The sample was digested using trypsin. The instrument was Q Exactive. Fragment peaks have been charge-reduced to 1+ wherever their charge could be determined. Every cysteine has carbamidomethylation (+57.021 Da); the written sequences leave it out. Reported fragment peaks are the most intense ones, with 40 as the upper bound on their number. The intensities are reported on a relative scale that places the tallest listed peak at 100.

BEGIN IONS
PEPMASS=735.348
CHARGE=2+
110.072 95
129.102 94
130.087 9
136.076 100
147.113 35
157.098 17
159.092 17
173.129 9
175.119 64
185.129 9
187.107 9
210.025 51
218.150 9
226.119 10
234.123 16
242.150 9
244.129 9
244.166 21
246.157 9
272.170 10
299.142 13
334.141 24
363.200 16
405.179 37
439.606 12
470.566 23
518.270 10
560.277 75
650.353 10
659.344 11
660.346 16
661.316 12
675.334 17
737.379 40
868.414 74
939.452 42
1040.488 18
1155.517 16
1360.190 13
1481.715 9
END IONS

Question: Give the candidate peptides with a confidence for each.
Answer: GVSADTAMSSSITSR
Match probability: 99%

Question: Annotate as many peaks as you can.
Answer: a2 129.102 | b2 157.098 | y1 175.119 | b3-H2O 226.119 | b3 244.129 | y3 363.200 | y6 650.353 | y7 737.379 | y8 868.414 | y9 939.452 | y10 1040.488 | y11 1155.517

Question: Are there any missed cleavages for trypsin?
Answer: No, none.

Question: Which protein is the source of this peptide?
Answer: CBS domain-containing protein (Tb10.70.3670, Q38BM9), residues 259 to 273.